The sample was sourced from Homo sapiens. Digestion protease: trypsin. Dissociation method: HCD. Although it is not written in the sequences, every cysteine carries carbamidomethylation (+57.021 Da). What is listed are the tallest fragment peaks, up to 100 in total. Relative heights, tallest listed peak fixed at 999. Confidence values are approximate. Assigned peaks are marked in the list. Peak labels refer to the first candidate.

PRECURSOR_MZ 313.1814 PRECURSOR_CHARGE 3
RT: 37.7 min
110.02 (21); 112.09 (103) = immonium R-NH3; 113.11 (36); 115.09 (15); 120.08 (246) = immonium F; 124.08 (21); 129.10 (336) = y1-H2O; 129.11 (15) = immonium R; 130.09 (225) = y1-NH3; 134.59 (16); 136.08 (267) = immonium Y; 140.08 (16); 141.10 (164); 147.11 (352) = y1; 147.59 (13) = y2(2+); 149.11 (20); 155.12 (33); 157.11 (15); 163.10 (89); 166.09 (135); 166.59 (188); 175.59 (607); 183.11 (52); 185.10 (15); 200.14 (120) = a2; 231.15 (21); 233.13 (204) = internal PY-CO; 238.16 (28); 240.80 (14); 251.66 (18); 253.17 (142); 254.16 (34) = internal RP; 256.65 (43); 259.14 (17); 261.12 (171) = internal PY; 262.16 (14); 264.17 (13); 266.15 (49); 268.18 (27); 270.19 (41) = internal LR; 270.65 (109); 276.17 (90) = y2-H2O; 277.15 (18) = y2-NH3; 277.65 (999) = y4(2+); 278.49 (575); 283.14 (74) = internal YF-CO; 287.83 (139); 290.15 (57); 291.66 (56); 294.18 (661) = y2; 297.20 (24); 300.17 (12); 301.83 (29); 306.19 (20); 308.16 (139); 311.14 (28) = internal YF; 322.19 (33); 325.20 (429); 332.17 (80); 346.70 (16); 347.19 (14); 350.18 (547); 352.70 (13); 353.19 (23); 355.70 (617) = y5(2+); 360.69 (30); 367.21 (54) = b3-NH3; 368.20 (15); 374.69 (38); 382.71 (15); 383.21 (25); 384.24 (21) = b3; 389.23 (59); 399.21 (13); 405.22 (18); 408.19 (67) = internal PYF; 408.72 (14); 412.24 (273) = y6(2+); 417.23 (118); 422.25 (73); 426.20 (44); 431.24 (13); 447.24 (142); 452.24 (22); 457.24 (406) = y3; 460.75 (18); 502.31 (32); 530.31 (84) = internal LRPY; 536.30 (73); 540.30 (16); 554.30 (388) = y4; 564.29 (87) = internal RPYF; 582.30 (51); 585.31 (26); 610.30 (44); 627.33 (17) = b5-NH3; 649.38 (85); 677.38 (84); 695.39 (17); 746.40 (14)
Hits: {"NLRPYFK": "99%"}
Chemical formula: C45H68N12O10
Calculated mass: 936.5181 Da
Precursor error: +4.5 ppm
Explained intensity: 53%
Backbone bonds with an ion: 6 of 6
Protein: BBSome complex member BBS1 (BBS1, Q8NFJ9)
Protein positions: 117-123